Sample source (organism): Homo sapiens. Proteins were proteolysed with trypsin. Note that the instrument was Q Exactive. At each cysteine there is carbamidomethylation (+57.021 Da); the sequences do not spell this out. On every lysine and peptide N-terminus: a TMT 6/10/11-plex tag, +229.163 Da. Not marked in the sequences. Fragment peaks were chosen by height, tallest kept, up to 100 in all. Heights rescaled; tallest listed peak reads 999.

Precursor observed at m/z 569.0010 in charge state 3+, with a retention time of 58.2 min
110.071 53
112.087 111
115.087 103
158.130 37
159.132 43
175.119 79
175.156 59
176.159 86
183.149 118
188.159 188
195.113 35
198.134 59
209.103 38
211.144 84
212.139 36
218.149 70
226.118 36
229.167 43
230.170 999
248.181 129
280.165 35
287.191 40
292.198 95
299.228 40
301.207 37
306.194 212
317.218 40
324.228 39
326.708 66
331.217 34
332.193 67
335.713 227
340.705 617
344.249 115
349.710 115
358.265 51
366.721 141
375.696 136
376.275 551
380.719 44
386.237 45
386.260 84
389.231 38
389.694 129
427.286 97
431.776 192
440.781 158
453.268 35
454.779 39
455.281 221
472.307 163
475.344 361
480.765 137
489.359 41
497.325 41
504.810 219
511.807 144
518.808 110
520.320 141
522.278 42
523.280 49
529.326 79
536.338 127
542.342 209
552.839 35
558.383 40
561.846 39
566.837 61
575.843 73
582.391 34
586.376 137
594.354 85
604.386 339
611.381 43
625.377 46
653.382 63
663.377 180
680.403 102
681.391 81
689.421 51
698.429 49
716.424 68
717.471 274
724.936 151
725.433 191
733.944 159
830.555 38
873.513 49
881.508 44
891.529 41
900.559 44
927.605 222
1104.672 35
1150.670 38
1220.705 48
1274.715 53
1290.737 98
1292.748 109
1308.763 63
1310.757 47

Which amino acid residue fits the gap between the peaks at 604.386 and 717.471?
The gap equals 113.085 and corresponds to leucine or isoleucine (L/I), which has a residue mass of 113.084.

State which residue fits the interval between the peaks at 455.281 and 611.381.
Spacing 156.100 -> arginine (R), residue mass 156.101.

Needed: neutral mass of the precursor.
1703.981 Da, obtained as 3 × (m/z − 1.00728).

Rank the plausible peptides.
PQRS[Phospho]PLLEVK (firm, 99%)

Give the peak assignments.
230.170 is cleaved tag, 340.705 is b4-H3PO4^2, 376.275 is y1, 475.344 is y2, 604.386 is y3, 717.471 is y4, 927.605 is y6, 455.281 is b2, 306.194 is b3^2, 586.376 is y3-H2O, 389.694 is b4^2, 536.338 is prec-H3PO4^3, 112.087 is imm. R-NH3, 680.403 is b4-H3PO4, 427.286 is a2, 594.354 is b3-NH3, 566.837 is b8-H3PO4^2, 358.265 is y1-H2O, 611.381 is b3, 299.228 is a1, 324.228 is internal-PLL, 830.555 is y5, 389.231 is b5-H3PO4^2, 453.268 is internal-PLLE

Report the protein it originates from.
Kinesin-like protein KIFC1 (KIFC1, Q9BW19), residues 3 to 12.